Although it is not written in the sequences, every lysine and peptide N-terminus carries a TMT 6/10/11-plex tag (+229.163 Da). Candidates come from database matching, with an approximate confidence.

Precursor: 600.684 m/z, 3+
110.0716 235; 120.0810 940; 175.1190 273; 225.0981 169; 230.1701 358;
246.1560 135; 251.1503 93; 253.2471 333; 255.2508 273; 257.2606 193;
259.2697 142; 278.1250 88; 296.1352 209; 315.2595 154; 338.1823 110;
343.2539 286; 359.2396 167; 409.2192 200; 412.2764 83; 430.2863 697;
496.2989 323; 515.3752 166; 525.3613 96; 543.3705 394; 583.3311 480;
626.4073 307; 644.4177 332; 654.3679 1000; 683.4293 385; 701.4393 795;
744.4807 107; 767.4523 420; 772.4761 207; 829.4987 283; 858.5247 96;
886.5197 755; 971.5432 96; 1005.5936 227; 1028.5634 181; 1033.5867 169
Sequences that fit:
1) ISITGAGGFIASHLAR	favoured
2) ISITGAGGFIASHIAR	outside chance
The sequence fits with Ile and with Leu.
Neutral mass: 1799.030 Da
Fragment annotation, assuming the first:
y1 +R 175.1190
y2 +A 246.1560
y3 +L 359.2396
y4 +H 496.2989
y5 +S 583.3311
y6 +A 654.3679
y7 +I 767.4523
y9 +GF 971.5432
y10 +G 1028.5634
b1 +I 343.2539
b2 +S 430.2863
b3 +I 543.3705
b4 +T 644.4177
b5 +G 701.4393
b6 +A 772.4761
b7 +G 829.4987
b8 +G 886.5197
b9 +F 1033.5867
b2-H2O 412.2764
b3-H2O 525.3613
b4-H2O 626.4073
b5-H2O 683.4293
a1 315.2595
a3 515.3752
a6 744.4807
a8 858.5247
a9 1005.5936
int. SH 225.0981
int. HL 251.1503
int. ASH-H2O 278.1250
int. ASH 296.1352
int. SHL 338.1823
int. IASH 409.2192
imm(H) 110.0716
imm(F) 120.0810
tag ion 230.1701

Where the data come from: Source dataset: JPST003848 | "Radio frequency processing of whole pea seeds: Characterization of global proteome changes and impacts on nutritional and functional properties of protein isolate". Sample species: Lathyrus oleraceus subsp. oleraceus. Sample details: material: seed protein isolate. Enzymatic digestion was performed using trypsin. Instrument used: Q Exactive.